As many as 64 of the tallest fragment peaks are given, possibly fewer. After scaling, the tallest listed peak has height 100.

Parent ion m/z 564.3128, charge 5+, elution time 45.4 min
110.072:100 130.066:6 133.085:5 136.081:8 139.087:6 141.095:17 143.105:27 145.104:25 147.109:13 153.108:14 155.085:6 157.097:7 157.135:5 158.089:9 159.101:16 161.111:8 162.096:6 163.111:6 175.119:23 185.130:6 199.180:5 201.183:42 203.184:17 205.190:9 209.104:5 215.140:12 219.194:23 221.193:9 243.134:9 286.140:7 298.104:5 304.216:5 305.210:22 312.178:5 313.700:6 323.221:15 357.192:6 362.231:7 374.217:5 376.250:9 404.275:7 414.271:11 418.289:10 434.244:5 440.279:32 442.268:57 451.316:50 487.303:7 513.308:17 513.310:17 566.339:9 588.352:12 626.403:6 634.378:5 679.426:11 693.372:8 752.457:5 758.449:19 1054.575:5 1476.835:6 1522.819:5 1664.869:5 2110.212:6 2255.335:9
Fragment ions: y1 +R (175.119), y3 +QA (374.217), y4 +I (487.303), y5 +T (588.352), y7 +GI (758.449), y12++ (693.372), y13 +H (1522.819), y15 +AA (1664.869), b1 +(+304.21)-H (442.268), b2 +A (513.308), b3 +L (626.403), b3++ (313.700), b7 (1054.575), y3-NH3 (357.192), a1 (414.271), int ADV (286.140), imm. H (110.072), intact tag (305.210)
Best hit: (+304.21)-HALLEADVAAHQDRIDGITIQAR
Posterior probability: 99%
Runners-up: none close
Formula: C114[13C]7H201N38[15N]O38; Error: +2.7 ppm; Explained intensity: 37%; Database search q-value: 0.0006; Organism: Homo sapiens; Order taken from the database: L4-D7, Q12-D16, G17-I18, Q21-A22

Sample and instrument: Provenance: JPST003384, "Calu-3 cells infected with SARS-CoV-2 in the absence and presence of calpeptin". The biological material was derived from Homo sapiens. The sample: strain: Calu-3; material: cells. The sample was digested using trypsin. Acquisition was done on TripleTOF 5600.